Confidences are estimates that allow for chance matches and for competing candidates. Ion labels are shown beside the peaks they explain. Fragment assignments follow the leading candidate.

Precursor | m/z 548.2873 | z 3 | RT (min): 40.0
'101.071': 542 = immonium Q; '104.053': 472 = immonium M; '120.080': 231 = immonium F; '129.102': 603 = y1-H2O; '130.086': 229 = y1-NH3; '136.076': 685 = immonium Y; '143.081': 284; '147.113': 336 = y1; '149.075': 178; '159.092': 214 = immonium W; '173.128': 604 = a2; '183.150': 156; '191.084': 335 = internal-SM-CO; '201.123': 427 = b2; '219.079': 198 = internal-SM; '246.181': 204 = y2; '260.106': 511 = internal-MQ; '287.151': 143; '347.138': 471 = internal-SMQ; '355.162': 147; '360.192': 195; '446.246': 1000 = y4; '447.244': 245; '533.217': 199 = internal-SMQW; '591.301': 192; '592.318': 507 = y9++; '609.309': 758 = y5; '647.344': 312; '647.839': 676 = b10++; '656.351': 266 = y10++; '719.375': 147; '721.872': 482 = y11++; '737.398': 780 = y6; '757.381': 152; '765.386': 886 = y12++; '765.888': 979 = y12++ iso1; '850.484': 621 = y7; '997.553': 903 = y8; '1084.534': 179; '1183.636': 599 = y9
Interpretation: LSMQWFLKYPCVK [almost certain, 99%]
Molecular formula: C79H119N17O17S2
Calculated monoisotopic mass: 1641.8411 Da
Mass error: -0.6 ppm
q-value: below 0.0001
Precursor neutral mass: 1641.840 Da
Order not shown by the fragments: none

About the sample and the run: The origin of the sample is Akkermansia muciniphila ATCC BAA-835. Conditions of this sample: strain: MucT (ATCC BAA-835); material: cells; medium: basal medium; treatment: vehicle control; time: 21 h. The proteins had been digested by trypsin. Acquired on Orbitrap Exploris 480 with HCD.